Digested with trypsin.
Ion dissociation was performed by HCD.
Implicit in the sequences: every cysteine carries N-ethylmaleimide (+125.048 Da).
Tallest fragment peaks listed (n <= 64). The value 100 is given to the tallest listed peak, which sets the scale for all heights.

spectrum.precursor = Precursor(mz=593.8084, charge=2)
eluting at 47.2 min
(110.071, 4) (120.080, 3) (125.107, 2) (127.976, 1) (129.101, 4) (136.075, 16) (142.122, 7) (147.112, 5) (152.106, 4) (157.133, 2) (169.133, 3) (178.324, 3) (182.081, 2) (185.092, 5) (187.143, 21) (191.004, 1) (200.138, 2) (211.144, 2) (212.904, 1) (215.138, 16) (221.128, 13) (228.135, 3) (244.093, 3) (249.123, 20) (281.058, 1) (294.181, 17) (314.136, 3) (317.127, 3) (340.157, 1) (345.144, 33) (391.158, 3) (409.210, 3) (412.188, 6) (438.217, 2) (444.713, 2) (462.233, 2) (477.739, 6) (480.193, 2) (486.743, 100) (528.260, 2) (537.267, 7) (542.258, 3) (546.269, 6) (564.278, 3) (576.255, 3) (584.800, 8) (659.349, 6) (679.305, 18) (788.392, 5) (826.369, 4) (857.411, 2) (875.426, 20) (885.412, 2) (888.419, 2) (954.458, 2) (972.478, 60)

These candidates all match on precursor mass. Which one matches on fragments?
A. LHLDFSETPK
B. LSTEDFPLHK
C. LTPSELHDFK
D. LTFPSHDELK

Final answer: C, LTPSELHDFK. Matched ions (b and y): 3 for A, 2 for B, 13 for C and 5 for D.

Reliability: 99%
Peaks accounted for: immonium H at 110.071, immonium F at 120.080, y1-H2O at 129.101, y1 at 147.112, PS internal at 185.092, a2 at 187.143, b2 at 215.138, y2 at 294.181, PSE internal at 314.136, y3 at 409.210, y7++ at 438.217, y8-H2O++ at 477.739, y8++ at 486.743, b5 at 528.260, y9++ at 537.267, y4 at 546.269, PSELH internal at 564.278, precursor-H2O++ at 584.800, y5 at 659.349, PSELHD internal at 679.305, y6 at 788.392, y7-H2O at 857.411, y7 at 875.426, y8-H2O at 954.458, y8 at 972.478